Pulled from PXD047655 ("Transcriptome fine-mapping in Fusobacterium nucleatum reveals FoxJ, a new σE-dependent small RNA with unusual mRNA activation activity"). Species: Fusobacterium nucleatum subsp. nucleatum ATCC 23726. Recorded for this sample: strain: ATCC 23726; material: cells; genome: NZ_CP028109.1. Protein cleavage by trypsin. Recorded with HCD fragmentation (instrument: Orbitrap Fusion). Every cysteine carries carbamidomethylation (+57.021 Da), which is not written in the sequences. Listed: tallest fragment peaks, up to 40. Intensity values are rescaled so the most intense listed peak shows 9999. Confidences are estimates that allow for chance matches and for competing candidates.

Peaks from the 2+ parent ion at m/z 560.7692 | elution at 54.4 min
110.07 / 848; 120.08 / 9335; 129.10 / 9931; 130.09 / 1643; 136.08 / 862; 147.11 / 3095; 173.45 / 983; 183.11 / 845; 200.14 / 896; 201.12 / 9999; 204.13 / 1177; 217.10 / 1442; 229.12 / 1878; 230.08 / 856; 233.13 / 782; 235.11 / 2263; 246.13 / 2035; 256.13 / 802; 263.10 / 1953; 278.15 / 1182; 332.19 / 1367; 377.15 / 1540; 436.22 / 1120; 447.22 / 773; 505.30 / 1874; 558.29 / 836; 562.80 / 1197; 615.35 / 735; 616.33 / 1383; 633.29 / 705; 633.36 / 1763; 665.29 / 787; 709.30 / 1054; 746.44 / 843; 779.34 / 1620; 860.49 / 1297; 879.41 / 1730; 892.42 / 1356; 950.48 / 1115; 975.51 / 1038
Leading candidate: DILNNDGTMK, probability 0.99
Elemental formula: C45H77N13O18S
Theoretical neutral mass: 1119.5230 Da
Precursor mass error: +0.7 ppm
Share of listed intensity explained: 42%
Cleavages seen: 6 of 9
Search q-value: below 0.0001
Protein match: Autotransporter beta-domain protein (HMPREF0397_1283, D5RDJ8)
Location: 484-493
Order not shown by the fragments: D1-I2, N5-D6, G7-T8
Ion assignments:
mz,ion
129.10,y1-H2O
130.09,y1-NH3
147.11,y1
201.12,a2
229.12,b2
278.15,y2
436.22,y4
665.29,y6
779.34,y7
892.42,y8